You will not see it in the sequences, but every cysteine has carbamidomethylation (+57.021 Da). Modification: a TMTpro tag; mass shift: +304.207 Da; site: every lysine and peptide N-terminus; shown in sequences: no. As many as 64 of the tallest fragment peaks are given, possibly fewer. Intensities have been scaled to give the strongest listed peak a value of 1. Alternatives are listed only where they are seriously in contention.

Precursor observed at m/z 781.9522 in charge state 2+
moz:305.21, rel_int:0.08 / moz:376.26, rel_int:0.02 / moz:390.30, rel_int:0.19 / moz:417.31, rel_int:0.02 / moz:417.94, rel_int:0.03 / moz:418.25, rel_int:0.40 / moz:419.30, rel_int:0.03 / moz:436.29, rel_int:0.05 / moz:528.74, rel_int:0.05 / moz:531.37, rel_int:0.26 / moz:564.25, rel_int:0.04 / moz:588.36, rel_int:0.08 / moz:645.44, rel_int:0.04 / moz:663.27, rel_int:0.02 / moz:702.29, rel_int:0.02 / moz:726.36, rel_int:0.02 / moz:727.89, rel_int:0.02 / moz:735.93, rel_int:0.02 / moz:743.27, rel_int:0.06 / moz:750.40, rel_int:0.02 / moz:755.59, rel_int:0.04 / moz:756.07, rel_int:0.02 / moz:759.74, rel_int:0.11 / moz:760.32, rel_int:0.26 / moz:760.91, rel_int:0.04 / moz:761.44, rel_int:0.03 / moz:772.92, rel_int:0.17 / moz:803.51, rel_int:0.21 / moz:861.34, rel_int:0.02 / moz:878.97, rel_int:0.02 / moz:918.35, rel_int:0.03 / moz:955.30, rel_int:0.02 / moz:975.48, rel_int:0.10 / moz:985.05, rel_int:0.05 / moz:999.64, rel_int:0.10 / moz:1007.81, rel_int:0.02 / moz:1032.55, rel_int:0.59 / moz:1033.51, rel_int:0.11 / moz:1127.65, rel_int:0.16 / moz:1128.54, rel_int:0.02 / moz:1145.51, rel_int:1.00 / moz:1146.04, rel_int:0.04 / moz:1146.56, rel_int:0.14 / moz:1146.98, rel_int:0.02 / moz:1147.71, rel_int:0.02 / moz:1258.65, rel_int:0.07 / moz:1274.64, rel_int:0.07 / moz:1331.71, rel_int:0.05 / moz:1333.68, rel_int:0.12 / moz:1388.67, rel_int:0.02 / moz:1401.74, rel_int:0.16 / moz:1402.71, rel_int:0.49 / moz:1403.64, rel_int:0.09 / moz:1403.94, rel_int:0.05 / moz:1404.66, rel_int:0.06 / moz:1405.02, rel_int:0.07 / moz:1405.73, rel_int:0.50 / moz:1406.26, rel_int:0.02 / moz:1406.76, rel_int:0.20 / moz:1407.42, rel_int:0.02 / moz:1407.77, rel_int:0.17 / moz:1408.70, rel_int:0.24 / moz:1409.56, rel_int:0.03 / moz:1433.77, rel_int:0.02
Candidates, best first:
1. IIGGGTPVGAFGGR	almost certain
Mods: only the fixed ones
Molecular formula: C64[13C]7H116N18[15N]2O19
Calculated mass: 1561.8901 Da
Protein: glutamate-1-semialdehyde 2,1-aminomutase (KY5_4566, A0A291QDM9)
Residues: 257-270
Taxon: Streptomyces formicae
Marked peaks:
  436.29 y4
  564.25 y6
  663.27 y7
  760.32 y8
  918.35 y10
  975.48 y11
  1032.55 y12
  1145.51 y13
  418.25 b1
  531.37 b2
  588.36 b3
  645.44 b4
  803.51 b6
  999.64 b8
  1127.65 b10
  1274.64 b11
  1331.71 b12
  1388.67 b13
  743.27 y8-NH3
  390.30 a1
  772.92 prec-H2O++
  419.30 b1 M+1
  1033.51 y12 M+1

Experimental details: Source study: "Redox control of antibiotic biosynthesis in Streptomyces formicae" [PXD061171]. The biological material was derived from Streptomyces formicae. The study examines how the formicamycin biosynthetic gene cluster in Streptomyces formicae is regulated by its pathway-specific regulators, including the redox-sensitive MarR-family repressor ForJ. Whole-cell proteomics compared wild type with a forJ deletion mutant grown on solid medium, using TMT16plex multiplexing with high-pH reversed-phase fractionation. The enzyme used for digestion was trypsin. MS/MS on Orbitrap Eclipse, fragmentation by CID. Low-resolution MS/MS; allow 0.5 m/z on fragment masses.